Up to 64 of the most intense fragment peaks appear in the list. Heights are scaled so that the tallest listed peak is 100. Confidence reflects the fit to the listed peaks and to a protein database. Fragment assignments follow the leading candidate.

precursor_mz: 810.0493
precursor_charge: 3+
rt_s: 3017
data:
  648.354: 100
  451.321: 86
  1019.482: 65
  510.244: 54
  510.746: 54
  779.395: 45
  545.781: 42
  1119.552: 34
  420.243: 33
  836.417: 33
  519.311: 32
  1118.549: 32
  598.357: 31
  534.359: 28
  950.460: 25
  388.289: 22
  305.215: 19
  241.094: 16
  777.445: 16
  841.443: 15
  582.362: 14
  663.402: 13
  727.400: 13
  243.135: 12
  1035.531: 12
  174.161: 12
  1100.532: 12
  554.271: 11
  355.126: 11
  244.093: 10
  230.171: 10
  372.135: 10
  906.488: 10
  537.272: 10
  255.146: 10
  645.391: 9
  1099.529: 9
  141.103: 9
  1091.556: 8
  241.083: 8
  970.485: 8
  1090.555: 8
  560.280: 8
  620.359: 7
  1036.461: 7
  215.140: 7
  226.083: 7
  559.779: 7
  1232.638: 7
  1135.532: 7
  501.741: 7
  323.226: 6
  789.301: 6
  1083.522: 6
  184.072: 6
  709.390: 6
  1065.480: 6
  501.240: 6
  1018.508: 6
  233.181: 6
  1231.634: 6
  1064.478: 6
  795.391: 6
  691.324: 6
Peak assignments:
* 215.140 = int IE-CO
* 226.083 = int EN-H2O
* 243.135 = int IE
* 244.093 = int EN
* 305.215 = intact tag
* 420.243 = b1
* 451.321 = y1
* 519.311 = b2
* 534.359 = y2-CH4SO
* 598.357 = y2
* 620.359 = a3
* 648.354 = b3
* 663.402 = y3-CH4SO
* 709.390 = y3-H2O
* 727.400 = y3
* 777.445 = y4-CH4SO
* 779.395 = b4
* 836.417 = b5
* 841.443 = y4
* 906.488 = y5-CH4SO
* 950.460 = b6
* 970.485 = y5
* 1019.482 = b7-H3PO4
* 1035.531 = y6-CH4SO
* 1099.529 = y6
* 1100.532 = y6 13C
* 1118.549 = b8-H3PO4
* 1119.552 = b8-H3PO4 13C
* 1231.634 = b9-H3PO4
* 1232.638 = b9-H3PO4 13C
Candidate: (tmtpro)-DVEMGNS(ph)VIEENEM(ox)K(tmtpro)
Assignment confidence: firm, 99%
Modifications: a TMTpro tag on the N-terminus, phosphorylation on S7, oxidation on M14 and a TMTpro tag on K15
Precursor mass error: +2.7 ppm
Matched intensity: 64%
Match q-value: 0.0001
Protein: Excitatory amino acid transporter 1 (Slc1a3, P56564)
Position in protein: 506-520
Protein's organism: Mus musculus
Precursor neutral mass: 2427.126 Da
Residues the ladder does not order: S7-I9

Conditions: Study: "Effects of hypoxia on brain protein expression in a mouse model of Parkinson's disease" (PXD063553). In terms of species, the sample is from Mus musculus. The study tests whether chronic continuous hypoxia (11% oxygen) prevents neurodegeneration in a mouse Parkinson's disease model made by intrastriatal injection of alpha-synuclein preformed fibrils, with alpha-synuclein monomer as the control. Substantia nigra proteomes and phosphoproteomes from four groups (monomer or fibril injection, each under normoxia or hypoxia) were quantified by TMTpro multiplexing. Recorded for this sample: strain: C57BL/6J; material: substantia nigra; extract: phosphopeptide enrichment (Fe-NTA); method: TMTpro multiplex, Orbitrap LC-MS/MS; mixed conditions: alpha-synuclein monomer or preformed fibril injection, normoxia (21% oxygen) or hypoxia (11% oxygen). The protease here was trypsin. MS2 fragmentation method: HCD.